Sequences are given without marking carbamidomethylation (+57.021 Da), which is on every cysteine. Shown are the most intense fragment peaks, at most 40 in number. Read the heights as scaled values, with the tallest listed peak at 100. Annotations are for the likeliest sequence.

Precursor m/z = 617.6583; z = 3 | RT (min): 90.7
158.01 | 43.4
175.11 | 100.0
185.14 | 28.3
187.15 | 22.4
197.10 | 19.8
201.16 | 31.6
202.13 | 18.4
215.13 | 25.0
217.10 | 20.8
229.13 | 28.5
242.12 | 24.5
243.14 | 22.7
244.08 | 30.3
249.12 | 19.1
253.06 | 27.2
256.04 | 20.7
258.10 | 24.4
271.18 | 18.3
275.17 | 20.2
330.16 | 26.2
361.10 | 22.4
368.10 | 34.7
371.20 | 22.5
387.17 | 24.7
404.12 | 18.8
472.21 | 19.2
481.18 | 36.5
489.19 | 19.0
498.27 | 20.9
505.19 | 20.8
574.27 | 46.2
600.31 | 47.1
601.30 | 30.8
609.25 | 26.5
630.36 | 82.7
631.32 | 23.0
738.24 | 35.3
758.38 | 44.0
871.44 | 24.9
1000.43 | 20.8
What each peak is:
175.11,y1
630.36,y6
758.38,y7
481.18,b4
738.24,b6
368.10,b3
253.06,b2
609.25,b5
871.44,y8
387.17,y3
631.32,y6 13C
498.27,y4-H2O
1000.43,y9
271.18,y2-NH3
Proposed sequence: HDDLQELELKGGEVIR, near certain
Modified residues: none
Formula: C79H131N23O28
Monoisotopic mass: 1849.9534 Da
Cleavages seen: 11 of 15
Species: Escherichia coli
Observed mass: 1849.953 Da

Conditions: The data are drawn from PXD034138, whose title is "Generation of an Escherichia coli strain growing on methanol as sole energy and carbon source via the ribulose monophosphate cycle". The sample comes from Escherichia coli. The proteins had been digested by trypsin. Data were collected on Orbitrap Fusion Lumos. Fragment tolerance: 0.5 m/z.